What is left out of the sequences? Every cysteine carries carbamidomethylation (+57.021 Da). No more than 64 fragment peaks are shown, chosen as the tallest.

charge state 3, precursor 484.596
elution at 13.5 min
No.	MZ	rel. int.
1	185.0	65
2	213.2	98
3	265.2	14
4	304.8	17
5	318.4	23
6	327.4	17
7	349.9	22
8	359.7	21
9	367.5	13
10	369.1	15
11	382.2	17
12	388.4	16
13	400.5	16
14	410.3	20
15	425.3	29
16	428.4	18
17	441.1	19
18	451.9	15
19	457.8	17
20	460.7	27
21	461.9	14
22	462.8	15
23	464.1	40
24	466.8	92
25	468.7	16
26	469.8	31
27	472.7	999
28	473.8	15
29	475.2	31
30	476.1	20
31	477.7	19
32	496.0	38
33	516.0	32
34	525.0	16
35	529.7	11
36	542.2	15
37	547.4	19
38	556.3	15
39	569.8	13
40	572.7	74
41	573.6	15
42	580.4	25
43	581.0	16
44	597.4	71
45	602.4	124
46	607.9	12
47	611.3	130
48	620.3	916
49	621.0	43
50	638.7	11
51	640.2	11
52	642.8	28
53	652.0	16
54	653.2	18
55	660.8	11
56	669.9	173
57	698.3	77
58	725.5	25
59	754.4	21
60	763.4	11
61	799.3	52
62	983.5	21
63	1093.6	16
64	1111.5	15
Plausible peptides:
* IVKQPSTTTAYDK | high
Modified residues: none | Molecular formula: C64H106N16O22 | Matched intensity: 44% | Backbone bonds with an ion: 7 of 12 | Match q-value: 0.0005 | Neutral mass: 1450.766 Da
Ion assignments: y3 = 425.3 | y5 = 597.4 | y6 = 698.3 | y6(2+) = 349.9 | y7 = 799.3 | y9 = 983.5 | y11(2+) = 620.3 | y12(2+) = 669.9 | b2 = 213.2 | b7 = 754.4 | y5-17 = 580.4 | y11-18(2+) = 611.3 | b6-18(2+) = 318.4 | b9-18(2+) = 469.8

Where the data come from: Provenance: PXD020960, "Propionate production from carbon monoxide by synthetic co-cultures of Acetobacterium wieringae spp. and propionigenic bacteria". Organisms in this study: Acetobacterium wieringae and Anaerotignum neopropionicum DSM 3847. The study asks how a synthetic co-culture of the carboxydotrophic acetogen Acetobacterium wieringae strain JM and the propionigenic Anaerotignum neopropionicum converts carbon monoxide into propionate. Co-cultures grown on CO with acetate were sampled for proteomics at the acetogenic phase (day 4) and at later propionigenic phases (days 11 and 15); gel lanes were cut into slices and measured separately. The sample: strain: Acetobacterium wieringae strain JM + Anaerotignum neopropionicum DSM 3847; material: cell pellet; treatment: carbon monoxide with 20 mM acetate; medium: basal medium with 1 mM formate, 0.1 g/L yeast extract, 20 mM acetate, CO/N2/CO2 (50:30:20) headspace; time: day 15; extract: SDS lysate, in-gel trypsin digest; fraction: gel slice 3. The peptides come from proteins digested with trypsin. Acquired on LTQ Orbitrap with CID. Fragment tolerance: 0.5 m/z.